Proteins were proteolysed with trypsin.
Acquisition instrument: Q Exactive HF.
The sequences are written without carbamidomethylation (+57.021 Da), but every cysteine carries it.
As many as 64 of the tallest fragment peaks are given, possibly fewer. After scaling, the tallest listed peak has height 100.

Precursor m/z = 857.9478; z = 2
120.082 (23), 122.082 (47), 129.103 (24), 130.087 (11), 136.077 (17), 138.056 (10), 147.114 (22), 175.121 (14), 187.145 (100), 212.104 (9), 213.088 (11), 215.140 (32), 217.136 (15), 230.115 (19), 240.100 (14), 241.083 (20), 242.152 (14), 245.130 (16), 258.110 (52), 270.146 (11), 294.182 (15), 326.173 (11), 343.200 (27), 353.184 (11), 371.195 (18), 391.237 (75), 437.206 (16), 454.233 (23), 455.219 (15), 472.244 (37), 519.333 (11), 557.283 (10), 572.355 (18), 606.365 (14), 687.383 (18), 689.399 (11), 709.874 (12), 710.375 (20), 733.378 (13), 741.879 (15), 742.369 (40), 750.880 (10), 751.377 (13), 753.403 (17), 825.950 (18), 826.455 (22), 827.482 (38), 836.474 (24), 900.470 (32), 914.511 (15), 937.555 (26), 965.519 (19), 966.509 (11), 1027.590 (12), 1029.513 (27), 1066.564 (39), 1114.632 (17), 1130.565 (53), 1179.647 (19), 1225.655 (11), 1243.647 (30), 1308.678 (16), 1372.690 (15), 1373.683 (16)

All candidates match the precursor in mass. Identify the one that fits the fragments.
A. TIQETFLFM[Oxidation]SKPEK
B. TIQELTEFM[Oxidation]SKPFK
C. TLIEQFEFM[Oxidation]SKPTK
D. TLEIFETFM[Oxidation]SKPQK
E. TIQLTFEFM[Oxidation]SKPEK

Result: B, TIQELTEFM[Oxidation]SKPFK.

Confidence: 99%
Fragment matches: 120.082 -> imm. F; 129.103 -> y1-H2O; 130.087 -> y1-NH3; 147.114 -> y1; 187.145 -> a2; 215.140 -> b2; 217.136 -> internal-PF-CO; 230.115 -> internal-QE-CO; 240.100 -> internal-QE-H2O; 242.152 -> internal-IQ; 245.130 -> internal-PF; 258.110 -> internal-QE; 294.182 -> y2; 326.173 -> b3-NH3; 343.200 -> b3; 353.184 -> internal-IQE-H2O; 371.195 -> internal-IQE; 391.237 -> y3; 454.233 -> b4-H2O; 455.219 -> b4-NH3; 472.244 -> b4; 519.333 -> y4; 606.365 -> y5; 689.399 -> y6-CH4SO; 741.879 -> y12-H2O++; 742.369 -> y12-NH3++; 750.880 -> y12++; 751.377 -> y12++ M+1; 753.403 -> y6; 825.950 -> prec-CH4SO++; 826.455 -> prec-CH4SO++ M+1; 836.474 -> y7-CH4SO; 900.470 -> y7; 965.519 -> y8-CH4SO; 1029.513 -> y8; 1066.564 -> y9-CH4SO; 1130.565 -> y9; 1179.647 -> y10-CH4SO; 1243.647 -> y10; 1372.690 -> y11; 1373.683 -> y11 M+1